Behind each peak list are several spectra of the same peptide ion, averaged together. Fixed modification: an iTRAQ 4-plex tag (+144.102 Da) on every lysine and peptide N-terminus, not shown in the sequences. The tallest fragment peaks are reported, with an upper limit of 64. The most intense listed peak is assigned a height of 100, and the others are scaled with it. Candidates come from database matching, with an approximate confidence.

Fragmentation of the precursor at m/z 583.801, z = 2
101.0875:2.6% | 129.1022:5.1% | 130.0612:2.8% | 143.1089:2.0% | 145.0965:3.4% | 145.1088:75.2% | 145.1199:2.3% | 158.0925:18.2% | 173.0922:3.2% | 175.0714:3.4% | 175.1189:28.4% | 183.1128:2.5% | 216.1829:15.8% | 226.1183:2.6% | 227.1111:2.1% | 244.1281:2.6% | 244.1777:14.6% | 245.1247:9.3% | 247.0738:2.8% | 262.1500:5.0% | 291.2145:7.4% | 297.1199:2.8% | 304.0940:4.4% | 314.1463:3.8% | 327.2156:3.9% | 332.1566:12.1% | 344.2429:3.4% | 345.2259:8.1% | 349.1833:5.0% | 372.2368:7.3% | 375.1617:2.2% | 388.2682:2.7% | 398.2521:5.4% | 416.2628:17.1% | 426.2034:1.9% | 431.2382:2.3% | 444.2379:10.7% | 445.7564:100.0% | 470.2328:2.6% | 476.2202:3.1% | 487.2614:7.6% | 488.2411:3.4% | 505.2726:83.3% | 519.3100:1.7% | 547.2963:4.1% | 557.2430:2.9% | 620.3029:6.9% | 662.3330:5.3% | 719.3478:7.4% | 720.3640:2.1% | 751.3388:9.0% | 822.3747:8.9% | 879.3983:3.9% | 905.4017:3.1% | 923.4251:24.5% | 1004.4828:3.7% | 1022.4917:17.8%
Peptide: VTAMDGVSSR
P(correct): 0.99
PTMs: only the fixed ones; Formula: C44[13C]3H83N14[15N]O17S; Monoisotopic mass: 1165.5883 Da; Matched intensity: 67%; Order taken from the database: none
Fragment annotation: internal-TA-28 145.0965 | cleaved tag 145.1088 | y1-17 158.0925 | internal-TA 173.0922 | internal-SS 175.0714 | y1 175.1189 | a1 216.1829 | internal-GVS-18 226.1183 | internal-GVS 244.1281 | b1 244.1777 | y2-17 245.1247 | internal-MD 247.0738 | y2 262.1500 | internal-MDG 304.0940 | b2-18 327.2156 | y3-17 332.1566 | b2 345.2259 | y3 349.1833 | a3 388.2682 | b3-18 398.2521 | b3 416.2628 | y5-18 487.2614 | y5-17 488.2411 | y5 505.2726 | a4 519.3100 | b4 547.2963 | y6 620.3029 | b5 662.3330 | b6 719.3478 | y7 751.3388 | y8 822.3747 | y9 923.4251

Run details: The sample originates from Arabidopsis thaliana. Fragmentation was carried out by HCD.